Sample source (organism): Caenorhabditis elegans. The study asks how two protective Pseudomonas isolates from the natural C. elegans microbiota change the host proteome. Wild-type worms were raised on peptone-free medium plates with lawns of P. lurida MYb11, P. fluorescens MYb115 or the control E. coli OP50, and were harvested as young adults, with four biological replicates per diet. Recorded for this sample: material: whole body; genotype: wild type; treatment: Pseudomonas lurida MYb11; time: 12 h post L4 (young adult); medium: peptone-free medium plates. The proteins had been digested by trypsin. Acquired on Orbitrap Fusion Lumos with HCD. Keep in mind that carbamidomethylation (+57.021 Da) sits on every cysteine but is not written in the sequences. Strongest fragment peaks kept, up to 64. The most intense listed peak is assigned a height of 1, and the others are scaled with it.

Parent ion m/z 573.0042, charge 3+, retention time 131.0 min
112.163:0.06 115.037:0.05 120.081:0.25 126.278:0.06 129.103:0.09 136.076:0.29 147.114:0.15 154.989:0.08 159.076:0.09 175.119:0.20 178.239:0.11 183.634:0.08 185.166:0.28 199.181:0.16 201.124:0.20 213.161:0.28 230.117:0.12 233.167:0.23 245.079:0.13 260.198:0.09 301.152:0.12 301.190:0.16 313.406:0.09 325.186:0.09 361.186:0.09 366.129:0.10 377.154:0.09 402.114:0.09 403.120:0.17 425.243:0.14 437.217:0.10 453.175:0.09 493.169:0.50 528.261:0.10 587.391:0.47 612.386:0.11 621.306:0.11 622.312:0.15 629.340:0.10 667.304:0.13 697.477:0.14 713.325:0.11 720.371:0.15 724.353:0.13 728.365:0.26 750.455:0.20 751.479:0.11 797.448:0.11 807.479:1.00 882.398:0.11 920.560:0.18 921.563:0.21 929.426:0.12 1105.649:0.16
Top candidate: VLVTGAAGQIGYSIVIR (prob. 90%)
PTMs: none | Elemental formula: C78H133N21O22 | Monoisotopic mass: 1715.9934 Da | Precursor error: -1.5 ppm | Cleavages seen: 7 of 16 | Protein match: Malate dehydrogenase, cytoplasmic (mdh-1, Q9UAV5) | Position in protein: 7-23 | Protein's organism: Caenorhabditis elegans | Neutral mass: 1715.991 Da
Peak annotations: y1 175.119, y5 587.391, y6 750.455, y7 807.479, y8 920.560, y10 1105.649, b2 213.161, b9 797.448, a2 185.166, TGAA internal 301.152, immonium Y 136.076, y8+i 921.563